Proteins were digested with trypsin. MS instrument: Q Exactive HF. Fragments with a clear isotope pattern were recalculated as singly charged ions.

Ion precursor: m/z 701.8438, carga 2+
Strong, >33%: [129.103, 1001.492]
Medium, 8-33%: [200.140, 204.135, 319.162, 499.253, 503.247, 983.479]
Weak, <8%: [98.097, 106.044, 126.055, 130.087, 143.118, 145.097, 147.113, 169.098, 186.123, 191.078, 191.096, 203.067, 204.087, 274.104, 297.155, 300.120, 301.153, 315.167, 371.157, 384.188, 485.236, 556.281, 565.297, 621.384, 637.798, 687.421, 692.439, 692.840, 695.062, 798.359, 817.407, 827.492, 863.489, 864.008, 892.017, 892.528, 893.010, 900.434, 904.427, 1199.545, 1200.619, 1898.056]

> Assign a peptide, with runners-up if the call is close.
SDAKPSDAKPSDGK 99%

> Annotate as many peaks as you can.
129.103 = y1-H2O; 130.087 = y1-NH3; 147.113 = y1; 186.123 = y2-H2O; 200.140 = AK internal; 203.067 = b2; 204.135 = y2; 274.104 = b3; 300.120 = PSD internal; 301.153 = y3-H2O; 315.167 = DAK internal; 319.162 = y3; 371.157 = PSDA internal; 384.188 = b4-H2O; 485.236 = y5-H2O; 499.253 = b5; 503.247 = y5; 565.297 = y11 2+; 692.840 = precursor-H2O 2+; 817.407 = y8; 983.479 = y10-H2O; 1001.492 = y10; 1199.545 = b12; 1200.619 = y12